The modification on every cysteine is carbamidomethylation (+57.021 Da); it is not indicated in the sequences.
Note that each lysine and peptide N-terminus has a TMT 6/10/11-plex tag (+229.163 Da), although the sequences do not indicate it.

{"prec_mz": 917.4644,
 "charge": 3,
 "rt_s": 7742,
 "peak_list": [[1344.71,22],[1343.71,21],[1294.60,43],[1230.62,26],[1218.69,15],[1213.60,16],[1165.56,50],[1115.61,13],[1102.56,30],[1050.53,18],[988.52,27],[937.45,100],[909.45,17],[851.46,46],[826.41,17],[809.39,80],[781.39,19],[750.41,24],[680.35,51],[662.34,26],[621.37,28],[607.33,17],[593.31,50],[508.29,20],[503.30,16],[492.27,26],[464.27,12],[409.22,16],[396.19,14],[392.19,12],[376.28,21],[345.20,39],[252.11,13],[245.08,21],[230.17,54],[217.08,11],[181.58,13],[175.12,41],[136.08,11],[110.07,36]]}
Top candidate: not identified
Observed mass: 2749.371 Da

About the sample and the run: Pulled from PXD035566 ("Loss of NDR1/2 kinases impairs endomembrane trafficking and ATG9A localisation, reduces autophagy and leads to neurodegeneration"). The sample was sourced from Mus musculus. The sample: strain: C57BL/6J background; material: hippocampus; time: postnatal day 20; extract: total proteome (phospho-enrichment flow-through), high-pH reversed-phase fraction; tmt mix: 5 control and 5 Ndr1/2 double knockout hippocampi; fraction: high-pH fraction 4. Proteins were cut into peptides with trypsin. Fragment spectra were generated by HCD and measured on Orbitrap Eclipse.